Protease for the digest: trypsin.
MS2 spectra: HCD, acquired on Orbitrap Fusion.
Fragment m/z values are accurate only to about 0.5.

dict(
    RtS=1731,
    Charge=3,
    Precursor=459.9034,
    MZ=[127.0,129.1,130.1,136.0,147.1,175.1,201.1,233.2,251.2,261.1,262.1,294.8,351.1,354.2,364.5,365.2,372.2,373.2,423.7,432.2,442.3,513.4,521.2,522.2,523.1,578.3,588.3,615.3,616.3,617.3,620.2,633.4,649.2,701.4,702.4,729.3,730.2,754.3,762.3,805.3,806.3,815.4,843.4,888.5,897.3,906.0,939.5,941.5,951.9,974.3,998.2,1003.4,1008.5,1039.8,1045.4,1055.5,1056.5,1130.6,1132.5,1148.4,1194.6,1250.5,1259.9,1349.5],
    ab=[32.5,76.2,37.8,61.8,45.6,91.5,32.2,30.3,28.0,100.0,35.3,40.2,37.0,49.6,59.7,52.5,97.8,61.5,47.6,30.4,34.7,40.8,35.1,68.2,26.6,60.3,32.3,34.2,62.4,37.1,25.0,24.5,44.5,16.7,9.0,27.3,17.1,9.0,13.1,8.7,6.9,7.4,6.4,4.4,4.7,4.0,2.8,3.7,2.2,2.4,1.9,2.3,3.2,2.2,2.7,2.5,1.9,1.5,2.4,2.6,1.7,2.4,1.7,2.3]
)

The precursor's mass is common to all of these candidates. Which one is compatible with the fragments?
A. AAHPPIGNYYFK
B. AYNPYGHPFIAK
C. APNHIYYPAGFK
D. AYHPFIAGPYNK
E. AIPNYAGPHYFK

D. Matches (b and y ions) = 3 for A, 2 for B, 3 for C, 11 for D and 2 for E.

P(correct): 99%
Peaks accounted for:
* 147.1 = y1
* 261.1 = y2
* 521.2 = y4
* 578.3 = y5
* 649.2 = y6
* 762.3 = y7
* 372.2 = b3
* 729.3 = b6
* 365.2 = b6++
* 129.1 = y1-H2O
* 354.2 = b3-H2O
* 616.3 = b5 or b11++
* 136.0 = imm(Y)